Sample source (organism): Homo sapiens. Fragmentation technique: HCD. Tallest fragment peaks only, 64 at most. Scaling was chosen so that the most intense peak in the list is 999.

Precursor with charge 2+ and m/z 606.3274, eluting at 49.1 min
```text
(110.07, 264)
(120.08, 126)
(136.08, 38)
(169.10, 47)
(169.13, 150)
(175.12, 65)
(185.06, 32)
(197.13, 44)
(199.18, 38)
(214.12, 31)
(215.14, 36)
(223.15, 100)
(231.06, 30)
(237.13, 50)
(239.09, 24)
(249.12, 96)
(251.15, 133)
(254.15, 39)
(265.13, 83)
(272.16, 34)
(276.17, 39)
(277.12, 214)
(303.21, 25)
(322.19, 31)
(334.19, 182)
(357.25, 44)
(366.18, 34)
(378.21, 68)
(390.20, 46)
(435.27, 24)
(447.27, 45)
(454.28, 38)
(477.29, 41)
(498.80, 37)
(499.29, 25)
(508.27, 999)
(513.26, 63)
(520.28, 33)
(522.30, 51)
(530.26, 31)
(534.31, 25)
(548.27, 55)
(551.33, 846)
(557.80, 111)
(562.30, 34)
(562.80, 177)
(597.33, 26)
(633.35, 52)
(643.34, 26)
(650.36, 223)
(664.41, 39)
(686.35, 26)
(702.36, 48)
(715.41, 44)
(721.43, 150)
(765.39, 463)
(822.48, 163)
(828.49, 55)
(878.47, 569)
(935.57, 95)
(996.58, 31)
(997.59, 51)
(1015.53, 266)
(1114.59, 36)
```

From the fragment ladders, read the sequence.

Since the precursor at m/z 606.3274 has charge 2+, its neutral mass is 1210.640 Da.

Reading from the C-terminal end, the y series starts at water plus a proton (19.018):
y1 175.12: +156.10 = R
y2 322.19: +147.07 = F
y3 435.27: +113.08 = L/I
y4 522.30: +87.03 = S
y5 650.36: +128.06 = Q
y6 765.39: +115.03 = D
y7 878.47: +113.08 = L/I
y8 1015.53: +137.06 = H
Step from the final y ion to the whole peptide (MH+): 196.12 = a mass that would fit P + V

Series: b; read from: N-terminus; start: a proton (1.007):
b2 197.13: +196.12 = a mass that would fit P + V
b3 334.19: +137.06 = H
b4 447.27: +113.08 = L/I
b5 562.30: +115.03 = D

Reading, N- to C-terminus: [196.12]HLDQSLFR (unresolved stretches are given as masses). L stands for leucine or isoleucine, which have the same mass.

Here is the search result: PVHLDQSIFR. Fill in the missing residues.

196.12 Da is PV, whose residues add up to 196.121.
Calculated mass 1210.646 Da; observed 1210.640 Da.

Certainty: near certain, 99%
Fragment assignments:
110.07: Imm-H
120.08: Imm-F
169.13: a2
175.12: y1
197.13: b2
223.15: HL-CO internal
237.13: VH internal
251.15: HL internal
322.19: y2
334.19: b3
366.18: HLD internal
435.27: y3
447.27: b4
508.27: y8++
522.30: y4
534.31: a5
557.80: y9++
562.30: b5
597.33: prec-H2O++
650.36: y5
765.39: y6
878.47: y7
1015.53: y8